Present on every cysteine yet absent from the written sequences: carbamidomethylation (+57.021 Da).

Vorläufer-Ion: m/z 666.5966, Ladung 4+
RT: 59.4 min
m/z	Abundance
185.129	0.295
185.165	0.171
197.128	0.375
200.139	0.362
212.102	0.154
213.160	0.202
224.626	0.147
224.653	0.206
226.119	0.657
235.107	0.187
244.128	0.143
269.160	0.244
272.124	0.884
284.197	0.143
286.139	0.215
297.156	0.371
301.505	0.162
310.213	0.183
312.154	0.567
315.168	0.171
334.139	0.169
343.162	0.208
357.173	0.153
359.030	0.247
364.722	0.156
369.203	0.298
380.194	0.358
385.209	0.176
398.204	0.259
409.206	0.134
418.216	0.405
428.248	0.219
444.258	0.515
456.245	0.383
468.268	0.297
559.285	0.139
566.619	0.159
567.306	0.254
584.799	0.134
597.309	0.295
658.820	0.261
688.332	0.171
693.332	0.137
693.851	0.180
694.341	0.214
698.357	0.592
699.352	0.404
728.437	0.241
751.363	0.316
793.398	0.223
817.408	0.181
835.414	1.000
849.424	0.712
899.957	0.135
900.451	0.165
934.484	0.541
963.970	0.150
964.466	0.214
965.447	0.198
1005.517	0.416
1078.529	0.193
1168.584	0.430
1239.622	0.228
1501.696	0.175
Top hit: GDVIALPAGATPVDFAYAVHTEVGHR
Confidence: near certain
Formula: C120H183N33O36 | Theoretical neutral mass: 2662.3503 Da | Precursor mass error: +2.6 ppm | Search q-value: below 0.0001 | Taxon: Streptomyces peucetius | Order not fixed by the main ion series: G1-V3, L6-A8, G9-A10, P12-V13, G24-R26
Identified fragments: 185.13 is internal IA; 185.17 is internal VI-CO; 197.13 is internal PV; 213.16 is internal VI; 226.12 is internal PAG; 235.11 is internal AY; 244.13 is a3+; 272.12 is b3+; 284.20 is internal VIA; 286.14 is internal EVG; 297.16 is internal PAGA; 312.15 is internal PVD; 334.14 is internal DFA; 369.20 is y3+; 385.21 is b4+; 398.20 is internal PAGAT; 409.21 is y7-H2O++; 418.22 is y7++; 428.25 is a5+; 456.25 is b5+; 468.27 is y4+; 566.62 is y15+++; 584.80 is y10++; 597.31 is y5+; 693.85 is y12++; 698.36 is y6+; 751.36 is y13++; 817.41 is y7-H2O+; 835.41 is y7+; 849.42 is y15++; 899.96 is y16++; 900.45 is y16++ 13C; 934.48 is y8+; 963.97 is y18++; 964.47 is y18++ 13C; 1005.52 is y9+; 1168.58 is y10+; 1239.62 is y11+; 1501.70 is y13+

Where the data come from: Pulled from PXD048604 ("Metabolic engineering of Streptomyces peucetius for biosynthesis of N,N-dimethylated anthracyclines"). Species: Streptomyces peucetius subsp. caesius. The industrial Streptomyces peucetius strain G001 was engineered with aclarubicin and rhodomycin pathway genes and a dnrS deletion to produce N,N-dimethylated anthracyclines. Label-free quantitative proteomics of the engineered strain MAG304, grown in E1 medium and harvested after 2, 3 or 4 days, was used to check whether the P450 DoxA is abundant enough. Proteolysis was carried out with trypsin. The peptide ions were fragmented by HCD; the mass spectrometer was Q Exactive HF.